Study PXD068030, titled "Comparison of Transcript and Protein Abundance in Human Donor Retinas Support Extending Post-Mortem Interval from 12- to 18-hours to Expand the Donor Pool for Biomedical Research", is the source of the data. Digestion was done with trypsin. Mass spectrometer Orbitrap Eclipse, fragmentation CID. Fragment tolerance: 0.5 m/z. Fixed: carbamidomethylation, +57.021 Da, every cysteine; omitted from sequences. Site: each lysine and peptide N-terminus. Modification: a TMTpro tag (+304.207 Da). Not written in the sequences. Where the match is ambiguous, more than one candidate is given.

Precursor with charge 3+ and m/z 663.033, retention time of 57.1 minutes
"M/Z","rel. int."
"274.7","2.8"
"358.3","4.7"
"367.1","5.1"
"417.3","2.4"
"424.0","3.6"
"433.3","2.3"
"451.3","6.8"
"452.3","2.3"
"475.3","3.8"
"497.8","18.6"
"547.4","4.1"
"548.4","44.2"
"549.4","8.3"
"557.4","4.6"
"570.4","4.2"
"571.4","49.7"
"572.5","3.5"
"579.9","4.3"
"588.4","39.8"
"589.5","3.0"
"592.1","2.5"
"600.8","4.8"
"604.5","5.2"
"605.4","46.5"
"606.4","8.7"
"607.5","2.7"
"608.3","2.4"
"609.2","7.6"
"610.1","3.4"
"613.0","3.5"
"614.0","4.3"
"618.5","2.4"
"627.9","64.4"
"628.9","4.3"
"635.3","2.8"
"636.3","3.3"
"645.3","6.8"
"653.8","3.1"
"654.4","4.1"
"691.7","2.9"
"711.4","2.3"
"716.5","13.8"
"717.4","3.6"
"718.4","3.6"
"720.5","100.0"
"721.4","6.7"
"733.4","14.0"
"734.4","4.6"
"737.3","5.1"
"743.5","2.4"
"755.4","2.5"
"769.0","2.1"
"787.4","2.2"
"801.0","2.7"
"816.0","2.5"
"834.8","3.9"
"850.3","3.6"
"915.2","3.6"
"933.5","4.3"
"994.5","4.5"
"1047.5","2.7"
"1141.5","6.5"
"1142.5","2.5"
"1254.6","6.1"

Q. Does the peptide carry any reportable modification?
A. Yes. Modification list: oxidation on M5.

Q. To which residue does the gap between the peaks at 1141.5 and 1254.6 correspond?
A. The spacing comes out at 113.1. That corresponds to leucine or isoleucine (L/I), residue mass 113.1.

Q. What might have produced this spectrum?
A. ADVQM[Oxidation]EFIQGPK
Chance of being right: 0.99

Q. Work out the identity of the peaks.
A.
ion	m/z
y1	451.3
y1 M+1	452.3
b6^2 or y6^2	497.8
y2	548.4
y2 M+1	549.4
b7^2	571.4
y3-NH3	588.4
y3-NH3 M+1	589.5
y3	605.4
y3 M+1	606.4
b8^2	627.9
y8^2	635.3
y4-NH3	716.5
y4-NH3 M+1	717.4
b10^2	720.5
y4	733.4
y4 M+1	734.4
b11^2	769.0
b6	994.5
b7	1141.5
b7 M+1	1142.5
b8	1254.6

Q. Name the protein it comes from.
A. Microtubule-associated protein 2 (MAP2, P11137), residues 1190 to 1201.

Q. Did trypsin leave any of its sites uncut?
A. None present.

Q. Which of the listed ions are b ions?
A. b6, b7, b8, b10 and b11.

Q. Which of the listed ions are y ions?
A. y1, y2, y3, y4 and y8.